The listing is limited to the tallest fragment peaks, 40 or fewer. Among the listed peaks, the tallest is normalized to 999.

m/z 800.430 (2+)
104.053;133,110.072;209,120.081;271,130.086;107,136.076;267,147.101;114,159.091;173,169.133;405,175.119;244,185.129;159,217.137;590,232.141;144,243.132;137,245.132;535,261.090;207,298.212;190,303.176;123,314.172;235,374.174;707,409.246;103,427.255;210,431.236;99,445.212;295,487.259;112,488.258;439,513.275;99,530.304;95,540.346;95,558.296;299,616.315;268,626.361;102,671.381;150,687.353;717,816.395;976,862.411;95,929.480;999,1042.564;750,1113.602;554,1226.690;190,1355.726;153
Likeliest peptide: LMELALLEAQGGAAGR (prob. 0.99)
Calculated monoisotopic mass: 1598.8450 Da; Matched intensity: 83%; Backbone bonds with an ion: 13 of 15; Protein match: Radial spoke protein 14 (RSP14, A8HNV0); Taxon: Chlamydomonas reinhardtii; Residues the ladder does not order: L1-M2, G12-A13
Assignments: y1 175.119, y2 232.141, y3 303.176, y5 431.236, y6 488.258, y7 616.315, y8 687.353, y9 816.395, y10 929.480, y11 1042.564, y12 1113.602, y13 1226.690, y14 1355.726, b2 245.132, b3 374.174, b4 487.259, b5 558.296, b6 671.381, y11-NH3++ 513.275, a2 217.137, a5 530.304, int(LA) 185.129, int(EL) 243.132, int(ME) 261.090, int(LAL) 298.212, int(ELA) 314.172, int(ELAL) 427.255, int(MELA) 445.212, immonium M 104.053

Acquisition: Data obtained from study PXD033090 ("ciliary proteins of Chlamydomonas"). Source species: Chlamydomonas reinhardtii. The sample: strain: 21gr (CC-1690, mt+); genotype: wild type; material: cilia. The protein sample was treated with trypsin for digestion. Mass spectrometer Q Exactive HF, fragmentation HCD.